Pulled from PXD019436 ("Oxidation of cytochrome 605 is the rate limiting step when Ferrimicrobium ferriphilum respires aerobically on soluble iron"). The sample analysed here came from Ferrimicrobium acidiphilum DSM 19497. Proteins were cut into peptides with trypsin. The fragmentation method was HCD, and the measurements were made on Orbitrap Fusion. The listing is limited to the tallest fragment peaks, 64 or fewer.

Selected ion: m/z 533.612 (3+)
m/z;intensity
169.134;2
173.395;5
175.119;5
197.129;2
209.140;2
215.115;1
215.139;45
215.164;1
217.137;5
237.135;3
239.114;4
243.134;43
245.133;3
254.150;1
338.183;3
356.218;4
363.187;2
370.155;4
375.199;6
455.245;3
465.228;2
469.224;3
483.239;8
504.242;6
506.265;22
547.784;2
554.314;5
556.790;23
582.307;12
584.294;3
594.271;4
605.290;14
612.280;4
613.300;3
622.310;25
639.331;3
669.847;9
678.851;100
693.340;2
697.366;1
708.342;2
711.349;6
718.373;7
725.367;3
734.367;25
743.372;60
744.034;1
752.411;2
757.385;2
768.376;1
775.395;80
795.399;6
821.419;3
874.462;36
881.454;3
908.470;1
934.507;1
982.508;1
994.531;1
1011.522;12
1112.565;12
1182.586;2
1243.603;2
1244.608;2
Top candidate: IELMTHVGLTEAER - 99%
Mods: none
Molecular formula: C68H115N19O23S
Matched intensity: 89%
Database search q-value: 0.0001
Protein: Putative dihydroneopterin aldolase (folB, A0A0D8FUL9)
Measured neutral mass: 1597.814 Da
Order not fixed by the main ion series: A12-E13
Marked peaks: 175.119 (y1) | 209.140 (internal HV-CO) | 215.139 (a2) | 217.137 (internal LM-CO) | 237.135 (internal HV) | 239.114 (internal TH) | 243.134 (b2) | 245.133 (internal LM) | 338.183 (internal THV) | 356.218 (b3) | 363.187 (b6++) | 370.155 (internal MTH) | 375.199 (y3) | 469.224 (internal MTHV) | 483.239 (internal LMTH) | 504.242 (y4) | 506.265 (y9++) | 547.784 (y10-H2O++) | 556.790 (y10++) | 605.290 (y5) | 613.300 (y11-H2O++) | 622.310 (y11++) | 639.331 (b12-H2O++) | 669.847 (y12-H2O++) | 678.851 (y12++) | 697.366 (a6) | 718.373 (y6) | 725.367 (b6) | 734.367 (y13-H2O++) | 743.372 (y13++) | 757.385 (y7-H2O) | 775.395 (y7) | 874.462 (y8) | 881.454 (b8) | 994.531 (b9) | 1011.522 (y9) | 1112.565 (y10) | 1243.603 (y11) | 1244.608 (y11 13C)